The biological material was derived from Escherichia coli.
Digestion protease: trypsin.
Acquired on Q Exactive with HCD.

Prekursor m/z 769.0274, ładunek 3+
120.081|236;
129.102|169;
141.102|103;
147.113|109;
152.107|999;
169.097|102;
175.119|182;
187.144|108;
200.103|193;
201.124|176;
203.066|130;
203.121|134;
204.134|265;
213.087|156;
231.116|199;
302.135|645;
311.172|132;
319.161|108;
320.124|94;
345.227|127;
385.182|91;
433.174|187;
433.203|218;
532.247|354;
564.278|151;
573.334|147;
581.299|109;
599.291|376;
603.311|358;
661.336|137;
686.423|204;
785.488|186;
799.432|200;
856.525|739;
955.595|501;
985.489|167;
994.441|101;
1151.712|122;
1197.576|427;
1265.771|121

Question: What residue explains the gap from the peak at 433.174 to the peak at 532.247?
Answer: The gap amounts to 99.073; the matching residue is valine (V) at residue mass 99.068.

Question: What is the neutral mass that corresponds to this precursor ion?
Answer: 2304.060 Da; that is (m/z − 1.00728) times 3.

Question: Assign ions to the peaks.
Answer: 147.113 = y1 | 204.134 = y2 | 319.161 = y3 | 433.203 = y4 | 603.311 = y6 | 799.432 = y7 | 985.489 = y9 | 1197.576 = y11 | 599.291 = y11++ | 203.066 = b2 | 302.135 = b3 | 433.174 = b4 | 532.247 = b5 | 129.102 = y1-H2O | 203.121 = int. VM-CO | 213.087 = int. PD | 231.116 = int. VM | 320.124 = int. GFD | 120.081 = Imm-F

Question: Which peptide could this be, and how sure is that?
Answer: SDVMVVGFDGTPDGEK(+68.03)AVNDGK, 99%

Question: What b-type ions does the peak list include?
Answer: b2, b3, b4 and b5.

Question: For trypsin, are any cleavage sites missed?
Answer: The peptide contains none.